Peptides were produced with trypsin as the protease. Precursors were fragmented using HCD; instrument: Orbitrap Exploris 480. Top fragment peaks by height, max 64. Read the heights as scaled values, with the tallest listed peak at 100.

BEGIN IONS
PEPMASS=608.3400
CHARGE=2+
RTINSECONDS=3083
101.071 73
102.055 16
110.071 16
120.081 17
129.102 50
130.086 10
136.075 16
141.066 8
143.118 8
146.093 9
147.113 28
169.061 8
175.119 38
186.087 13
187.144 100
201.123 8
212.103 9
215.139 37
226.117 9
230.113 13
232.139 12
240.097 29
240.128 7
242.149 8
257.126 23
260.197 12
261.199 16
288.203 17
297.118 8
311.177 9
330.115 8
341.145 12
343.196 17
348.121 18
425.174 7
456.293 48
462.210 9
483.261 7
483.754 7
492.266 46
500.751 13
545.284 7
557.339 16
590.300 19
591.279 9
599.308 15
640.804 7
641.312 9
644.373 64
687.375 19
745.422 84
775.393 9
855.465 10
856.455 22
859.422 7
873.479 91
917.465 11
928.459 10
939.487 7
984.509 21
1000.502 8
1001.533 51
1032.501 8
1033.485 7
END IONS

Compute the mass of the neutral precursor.
1214.665 Da, found by subtracting 1.00728 from the m/z and multiplying the difference by 2.

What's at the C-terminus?
R (arginine).

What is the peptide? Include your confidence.
TLQQTSTPALR
Conf.: 99%

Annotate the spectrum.
175.119 = y1 +R, 288.203 = y2 +L, 456.293 = y4 +PA, 557.339 = y5 +T, 644.373 = y6 +S, 745.422 = y7 +T, 873.479 = y8 +Q, 1001.533 = y9 +Q, 215.139 = b2 +TL, 343.196 = b3 +Q, 855.465 = y8-18, 856.455 = y8-17, 984.509 = y9-17, 492.266 = y9-18^2+, 187.144 = a2, 212.103 = internal QT-18, 230.113 = internal QT, 242.149 = internal LQ, 257.126 = internal QQ, 101.071 = Q immonium

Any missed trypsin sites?
It has none.

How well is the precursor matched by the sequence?
A theoretical m/z of 608.3382 puts the error at +2.9 ppm.

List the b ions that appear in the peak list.
b2 and b3.